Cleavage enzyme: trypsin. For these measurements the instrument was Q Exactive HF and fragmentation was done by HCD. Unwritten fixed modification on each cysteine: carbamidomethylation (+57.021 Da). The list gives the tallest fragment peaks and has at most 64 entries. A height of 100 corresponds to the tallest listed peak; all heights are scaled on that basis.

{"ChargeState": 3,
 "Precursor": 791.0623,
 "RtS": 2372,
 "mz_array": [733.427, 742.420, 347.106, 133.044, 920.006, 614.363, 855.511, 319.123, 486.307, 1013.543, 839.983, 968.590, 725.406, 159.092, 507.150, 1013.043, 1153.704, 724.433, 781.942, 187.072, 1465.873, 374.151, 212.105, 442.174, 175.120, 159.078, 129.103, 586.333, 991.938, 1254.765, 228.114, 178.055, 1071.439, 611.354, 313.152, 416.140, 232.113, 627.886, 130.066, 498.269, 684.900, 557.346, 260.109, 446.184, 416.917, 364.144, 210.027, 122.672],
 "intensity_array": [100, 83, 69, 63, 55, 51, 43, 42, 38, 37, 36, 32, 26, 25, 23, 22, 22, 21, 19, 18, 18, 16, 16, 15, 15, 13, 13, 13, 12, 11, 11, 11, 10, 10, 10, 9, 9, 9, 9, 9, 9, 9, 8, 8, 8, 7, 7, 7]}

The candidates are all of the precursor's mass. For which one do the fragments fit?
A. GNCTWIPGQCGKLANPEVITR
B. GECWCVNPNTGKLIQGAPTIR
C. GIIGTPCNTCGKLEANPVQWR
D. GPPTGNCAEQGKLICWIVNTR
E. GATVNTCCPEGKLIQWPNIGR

B (GECWCVNPNTGKLIQGAPTIR).

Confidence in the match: almost certain
Peak annotations: 175.120 = y1, 486.307 = y4, 557.346 = y5, 614.363 = y6, 742.420 = y7, 855.511 = y8, 968.590 = y9, 1153.704 = y11, 1254.765 = y12, 627.886 = y12^2, 684.900 = y13^2, 1465.873 = y14, 733.427 = y14^2, 839.983 = y16^2, 920.006 = y17^2, 1013.043 = y18^2, 187.072 = b2, 347.106 = b3, 725.406 = y7-NH3, 724.433 = y14-H2O^2, 781.942 = y15-NH3^2, 159.078 = a2, 212.105 = internal NP, 232.113 = internal CV-CO, 260.109 = internal CV, 313.152 = internal PNT, 374.151 = internal CVN, 498.269 = internal PNTGK, 507.150 = internal CWC, 611.354 = internal PNTGKL, 133.044 = immonium C(cam), 159.092 = immonium W, 1013.543 = y18^2 iso1